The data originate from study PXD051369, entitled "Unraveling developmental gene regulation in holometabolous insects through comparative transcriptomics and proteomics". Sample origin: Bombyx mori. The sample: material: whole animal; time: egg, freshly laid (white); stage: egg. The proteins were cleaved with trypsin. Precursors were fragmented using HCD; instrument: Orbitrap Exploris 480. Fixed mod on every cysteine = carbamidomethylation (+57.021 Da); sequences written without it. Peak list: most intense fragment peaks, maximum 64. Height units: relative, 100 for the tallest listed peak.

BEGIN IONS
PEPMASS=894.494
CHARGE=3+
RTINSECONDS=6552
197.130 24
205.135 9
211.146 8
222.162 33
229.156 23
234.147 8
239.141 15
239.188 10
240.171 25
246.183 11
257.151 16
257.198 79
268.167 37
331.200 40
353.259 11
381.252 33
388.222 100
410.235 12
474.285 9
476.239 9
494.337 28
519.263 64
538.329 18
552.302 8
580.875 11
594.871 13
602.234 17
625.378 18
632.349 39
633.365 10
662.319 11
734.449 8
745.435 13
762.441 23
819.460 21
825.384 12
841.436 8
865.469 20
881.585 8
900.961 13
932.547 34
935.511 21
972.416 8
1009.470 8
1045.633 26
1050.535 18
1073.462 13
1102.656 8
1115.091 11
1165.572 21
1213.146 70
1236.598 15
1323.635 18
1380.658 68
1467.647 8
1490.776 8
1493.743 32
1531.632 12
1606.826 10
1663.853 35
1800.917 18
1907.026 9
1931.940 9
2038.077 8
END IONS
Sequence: KKPVALLMHGLLGSADDW(kyn)LLMGPSK
Match probability: 90%
PTMs: oxidation to kynurenine on W18 | Theoretical neutral mass: 2680.4445 Da | Intensity explained: 69% | Backbone bonds with an ion: 19 of 24 | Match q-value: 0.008 | Protein match: Egg-specific protein (693022, Q17219) | Position in protein: 232-256 | Protein's organism: Bombyx mori | Precursor neutral mass: 2680.460 Da | Residues the ladder does not order: P3-V4, A5-L7, S24-K25
Peak assignments: {"int. PV": 197.130, "y2": 234.147, "b2-H2O": 239.188, "b2-NH3": 240.171, "b2": 257.198, "int. PVA": 268.167, "y3": 331.200, "int. PVAL": 381.252, "y4": 388.222, "int. PVALL": 494.337, "y5": 519.263, "b10++": 538.329, "b11++": 594.871, "int. PVALLM": 625.378, "y6": 632.349, "y12++": 662.319, "y7": 745.435, "b17-NH3++": 865.469, "y17++": 900.961, "y8": 935.511, "y9": 1050.535, "y21++": 1115.091, "y10": 1165.572, "y23++": 1213.146, "y11": 1236.598, "y12": 1323.635, "y13": 1380.658, "y14": 1493.743, "y15": 1606.826, "y16": 1663.853, "y17": 1800.917, "y18": 1931.940}